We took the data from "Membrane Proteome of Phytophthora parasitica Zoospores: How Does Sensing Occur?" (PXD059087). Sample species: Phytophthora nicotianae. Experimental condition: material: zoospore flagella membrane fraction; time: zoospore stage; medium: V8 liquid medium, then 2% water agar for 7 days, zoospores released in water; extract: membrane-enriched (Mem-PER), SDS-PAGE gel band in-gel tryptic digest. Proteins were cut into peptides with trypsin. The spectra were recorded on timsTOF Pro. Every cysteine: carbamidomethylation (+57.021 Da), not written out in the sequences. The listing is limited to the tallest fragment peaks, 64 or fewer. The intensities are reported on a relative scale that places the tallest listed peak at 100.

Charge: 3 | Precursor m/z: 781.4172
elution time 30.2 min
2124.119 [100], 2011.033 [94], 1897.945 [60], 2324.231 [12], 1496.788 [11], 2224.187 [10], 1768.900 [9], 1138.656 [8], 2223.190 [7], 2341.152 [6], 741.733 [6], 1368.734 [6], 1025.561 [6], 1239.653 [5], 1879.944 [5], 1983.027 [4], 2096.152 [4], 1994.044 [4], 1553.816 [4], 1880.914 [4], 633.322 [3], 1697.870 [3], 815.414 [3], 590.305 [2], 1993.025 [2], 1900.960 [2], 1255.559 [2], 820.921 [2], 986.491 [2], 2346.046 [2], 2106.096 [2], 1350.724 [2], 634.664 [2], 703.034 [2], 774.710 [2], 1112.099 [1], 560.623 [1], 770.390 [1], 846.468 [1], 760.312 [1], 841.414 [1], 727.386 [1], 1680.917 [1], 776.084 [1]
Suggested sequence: HAPIHTSAPLLTEQGSGAEILVT, probability 99%
Calculated mass: 2341.2278 Da | Cleavages seen: 13 of 22 | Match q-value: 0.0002 | From protein: ATP synthase subunit beta (AM587_10013144, W2GK80) | Measured neutral mass: 2341.230 Da | Order not shown by the fragments: H1-A8, P9-L10, T12-E13
Annotated peaks:
2124.119 [100] (b21), 2011.033 [94] (b20), 1897.945 [60] (b19), 2324.231 [12] (n/a), 1496.788 [11] (b14), 2224.187 [10] (b22 iso1), 1768.900 [9] (b18), 1138.656 [8] (b11), 2223.190 [7] (b22), 2341.152 [6] (n/a), 741.733 [6] (n/a), 1368.734 [6] (b13), 1025.561 [6] (b10), 1239.653 [5] (n/a), 1879.944 [5] (b19-H2O), 1983.027 [4] (a20), 2096.152 [4] (n/a), 1994.044 [4] (b20-H2O iso1), 1553.816 [4] (b15), 1880.914 [4] (b19-NH3), 633.322 [3] (n/a), 1697.870 [3] (b17), 815.414 [3] (b8), 590.305 [2] (n/a), 1993.025 [2] (b20-H2O), 1900.960 [2] (n/a), 1255.559 [2] (n/a), 820.921 [2] (b16++), 986.491 [2] (n/a), 2346.046 [2] (n/a), 2106.096 [2] (b21-H2O), 1350.724 [2] (b13-H2O), 634.664 [2] (n/a), 703.034 [2] (n/a), 774.710 [2] (n/a), 1112.099 [1] (b22++), 560.623 [1] (n/a), 770.390 [1] (n/a), 846.468 [1] (y9), 760.312 [1] (n/a), 841.414 [1] (n/a), 727.386 [1] (n/a), 1680.917 [1] (n/a), 776.084 [1] (n/a)